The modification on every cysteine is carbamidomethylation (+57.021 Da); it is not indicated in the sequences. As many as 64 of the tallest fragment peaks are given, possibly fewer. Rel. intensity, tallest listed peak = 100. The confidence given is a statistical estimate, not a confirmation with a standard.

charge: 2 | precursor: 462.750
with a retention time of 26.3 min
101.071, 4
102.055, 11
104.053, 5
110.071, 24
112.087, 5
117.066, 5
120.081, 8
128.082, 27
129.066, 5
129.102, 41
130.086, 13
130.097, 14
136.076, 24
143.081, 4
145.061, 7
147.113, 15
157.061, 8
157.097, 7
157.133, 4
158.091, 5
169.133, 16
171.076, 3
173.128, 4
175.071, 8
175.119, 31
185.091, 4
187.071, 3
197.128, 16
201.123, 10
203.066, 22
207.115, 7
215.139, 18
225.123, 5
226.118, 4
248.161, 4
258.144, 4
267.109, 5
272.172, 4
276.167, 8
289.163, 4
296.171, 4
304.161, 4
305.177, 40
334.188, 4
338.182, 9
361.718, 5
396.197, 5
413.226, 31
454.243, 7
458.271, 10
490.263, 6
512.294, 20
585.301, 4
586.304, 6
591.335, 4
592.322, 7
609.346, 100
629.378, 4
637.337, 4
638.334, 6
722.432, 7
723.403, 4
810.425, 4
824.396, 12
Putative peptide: SDLPVHTR
Confidence: secure, 99%
Modifications: none; Elemental formula: C39H65N13O13; Monoisotopic mass: 923.4825 Da; Share of listed intensity explained: 51%; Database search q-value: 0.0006; Organism: Homo sapiens; Neutral mass: 923.485 Da; Order taken from the database: S1-D2
Fragment ions:
110.071  imm. H
112.087  imm. R-NH3
158.091  y1-NH3
169.133  internal-PV-CO
175.071  a2
175.119  y1
197.128  internal-PV
203.066  b2
276.167  y2
296.171  y5-H2O²⁺
305.177  y5²⁺
334.188  internal-PVH
338.182  internal-VHT
361.718  y6²⁺
396.197  y3-NH3
413.226  y3
512.294  y4
591.335  y5-H2O
592.322  y5-NH3
609.346  y5
722.432  y6

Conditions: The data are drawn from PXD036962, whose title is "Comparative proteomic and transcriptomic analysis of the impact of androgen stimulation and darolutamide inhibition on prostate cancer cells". The sample was prepared from Homo sapiens. VCaP cells lysed in 5% SDS, trypsin digestion (S-trap), high-pH reverse phase fractionation into 6 fractions, 2 h nanoLC-MS/MS on Q Exactive Plus, label-free quantification with MaxQuant. Sample conditions: strain: VCaP; material: prostate cancer cell line. Protein cleavage by trypsin. Instrument: Q Exactive Plus, HCD.